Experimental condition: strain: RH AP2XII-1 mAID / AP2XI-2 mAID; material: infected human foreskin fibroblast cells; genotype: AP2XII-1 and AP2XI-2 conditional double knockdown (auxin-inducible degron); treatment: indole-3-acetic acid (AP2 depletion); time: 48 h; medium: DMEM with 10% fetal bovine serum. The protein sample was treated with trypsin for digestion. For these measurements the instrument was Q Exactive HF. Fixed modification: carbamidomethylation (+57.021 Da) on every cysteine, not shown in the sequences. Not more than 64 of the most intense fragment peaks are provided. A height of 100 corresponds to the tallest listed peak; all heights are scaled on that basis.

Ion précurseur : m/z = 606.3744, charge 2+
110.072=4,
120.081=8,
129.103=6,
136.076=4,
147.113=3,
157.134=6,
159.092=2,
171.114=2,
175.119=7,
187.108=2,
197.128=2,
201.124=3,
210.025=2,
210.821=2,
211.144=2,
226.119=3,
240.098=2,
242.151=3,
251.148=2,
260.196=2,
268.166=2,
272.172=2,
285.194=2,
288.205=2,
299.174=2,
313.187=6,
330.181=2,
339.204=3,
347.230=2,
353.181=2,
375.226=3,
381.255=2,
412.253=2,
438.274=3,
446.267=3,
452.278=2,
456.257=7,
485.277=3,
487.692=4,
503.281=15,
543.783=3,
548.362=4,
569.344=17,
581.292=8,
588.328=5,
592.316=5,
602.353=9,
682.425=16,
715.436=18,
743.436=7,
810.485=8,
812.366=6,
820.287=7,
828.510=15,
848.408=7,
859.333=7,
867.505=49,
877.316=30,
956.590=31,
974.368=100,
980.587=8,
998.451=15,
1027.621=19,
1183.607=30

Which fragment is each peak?
147.113 = y1 +K, 375.226 = y3 +LD, 446.267 = y4 +A, 503.281 = y5 +G, 602.353 = y6 +V, 715.436 = y7 +L, 828.510 = y8 +L, 956.590 = y10 +GA, 1027.621 = y11 +A, 313.187 = b4, 129.103 = y1-H2O, 485.277 = y5-H2O, 157.134 = a2, 285.194 = a4, 242.151 = int LAG

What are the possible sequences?
ALAGALLVGALDK (confidence 99%)